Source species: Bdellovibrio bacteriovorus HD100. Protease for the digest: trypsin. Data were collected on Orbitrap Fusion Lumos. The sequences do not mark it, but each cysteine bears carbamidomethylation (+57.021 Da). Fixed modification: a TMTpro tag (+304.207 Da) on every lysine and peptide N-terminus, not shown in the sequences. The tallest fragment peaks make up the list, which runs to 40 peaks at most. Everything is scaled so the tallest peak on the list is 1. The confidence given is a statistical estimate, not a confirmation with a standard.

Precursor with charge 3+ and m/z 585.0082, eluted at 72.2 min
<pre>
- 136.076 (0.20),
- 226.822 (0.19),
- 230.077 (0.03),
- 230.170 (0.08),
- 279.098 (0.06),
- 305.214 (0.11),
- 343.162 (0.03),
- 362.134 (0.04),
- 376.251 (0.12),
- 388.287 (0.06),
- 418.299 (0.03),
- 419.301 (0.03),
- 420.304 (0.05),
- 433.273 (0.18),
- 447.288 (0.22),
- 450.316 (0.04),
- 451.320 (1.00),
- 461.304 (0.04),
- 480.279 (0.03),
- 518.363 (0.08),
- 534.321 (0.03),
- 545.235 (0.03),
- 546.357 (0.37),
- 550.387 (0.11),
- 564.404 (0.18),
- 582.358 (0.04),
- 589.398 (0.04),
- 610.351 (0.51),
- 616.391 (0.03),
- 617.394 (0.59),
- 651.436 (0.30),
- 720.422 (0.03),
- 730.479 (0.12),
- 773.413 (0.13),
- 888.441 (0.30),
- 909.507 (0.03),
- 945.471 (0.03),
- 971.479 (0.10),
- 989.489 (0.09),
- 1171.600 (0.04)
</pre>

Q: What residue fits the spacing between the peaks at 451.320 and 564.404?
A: Gap 113.084: leucine or isoleucine (L/I), residue mass 113.084.

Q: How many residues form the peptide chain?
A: The peptide has 10 residues.

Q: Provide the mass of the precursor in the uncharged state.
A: M = (m/z − 1.00728) × 3 = 1752.003 Da.

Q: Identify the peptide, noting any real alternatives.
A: AAYYDTLSLK
Confidence: 99%

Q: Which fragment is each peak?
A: {"451.320": "y1", "564.404": "y2", "651.436": "y3", "376.251": "b1", "447.288": "b2", "610.351": "b3", "773.413": "b4", "888.441": "b5", "989.489": "b6", "971.479": "b6-H2O", "1171.600": "b8-H2O", "582.358": "a3", "279.098": "internal YD", "136.076": "imm Y", "305.214": "cleaved tag"}

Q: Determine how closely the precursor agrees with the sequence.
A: Calc. m/z 585.0058, error +4.2 ppm.